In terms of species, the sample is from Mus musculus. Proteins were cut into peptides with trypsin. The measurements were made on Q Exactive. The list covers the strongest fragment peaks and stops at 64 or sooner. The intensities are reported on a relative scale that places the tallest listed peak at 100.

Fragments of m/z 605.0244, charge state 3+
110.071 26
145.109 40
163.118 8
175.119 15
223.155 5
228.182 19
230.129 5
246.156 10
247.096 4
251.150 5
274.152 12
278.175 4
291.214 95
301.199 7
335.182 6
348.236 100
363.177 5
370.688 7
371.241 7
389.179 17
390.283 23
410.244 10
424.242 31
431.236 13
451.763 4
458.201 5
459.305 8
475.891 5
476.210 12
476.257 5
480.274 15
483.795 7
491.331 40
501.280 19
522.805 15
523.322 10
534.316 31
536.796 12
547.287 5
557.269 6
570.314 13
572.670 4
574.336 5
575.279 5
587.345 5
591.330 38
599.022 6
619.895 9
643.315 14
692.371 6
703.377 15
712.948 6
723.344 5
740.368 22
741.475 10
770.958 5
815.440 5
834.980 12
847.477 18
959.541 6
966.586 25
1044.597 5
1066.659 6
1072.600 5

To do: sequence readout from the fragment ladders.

The precursor ion (m/z 605.0244, charge 3+) has a neutral mass of 1812.051 Da.

In the y series, reading runs from the C-terminus and begins at water plus a proton (19.018):
y1 291.214: +272.196 = K(+144.10)
y2 390.283: +99.069 = V
y3 491.331: +101.048 = T
y5 741.475: +250.144 = perhaps H + L/I (order unknown)
y? 966.586: +225.111 = perhaps P + Q (order unknown)
MH+ exceeds the last y ion by 846.47, corresponding to a gap, not read here

Series: b; read from: N-terminus; start: a proton (1.007):
b1 274.152: +273.145 = E with the terminal +144.10
b2 389.179: +115.027 = D
b3 476.210: +87.031 = S
b4 575.279: +99.069 = V
b5 847.477: +272.198 = K(+144.10)

Putting the steps together: [iTRAQ4plex]-EDSVK[iTRAQ4plex]<225.111><250.144>TVK[iTRAQ4plex]. This is not a full sequence.

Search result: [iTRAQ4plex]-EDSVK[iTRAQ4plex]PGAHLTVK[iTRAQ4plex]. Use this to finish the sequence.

PGA weighs 225.111, for the gap of 225.111.
HL weighs 250.143, for the gap of 250.144.
Its calculated mass is 1812.047 Da, and the precursor gives 1812.051.

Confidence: 0.99
Assignments: y1 at 291.214, y3 at 491.331, intact tag at 145.109, b5(2+) at 424.242, immonium H at 110.071, y8 at 966.586, y2 at 390.283, b7(2+) at 501.280, b5 at 847.477, b2 at 389.179, b8(2+) at 536.796, b1 at 274.152, b3 at 476.210, a1 at 246.156, y5 at 741.475, y9(2+) at 619.895, internal-SVK[iTRAQ4plex] at 459.305, y8(2+) at 483.795, y5(2+) at 371.241, y11(2+) at 712.948, b4-H2O at 557.269, p-H2O(3+) at 599.022, b4 at 575.279, b3-H2O at 458.201, internal-HL-CO at 223.155, internal-DSVK[iTRAQ4plex] at 574.336, a4 at 547.287, internal-PGAH at 363.177, internal-HL at 251.150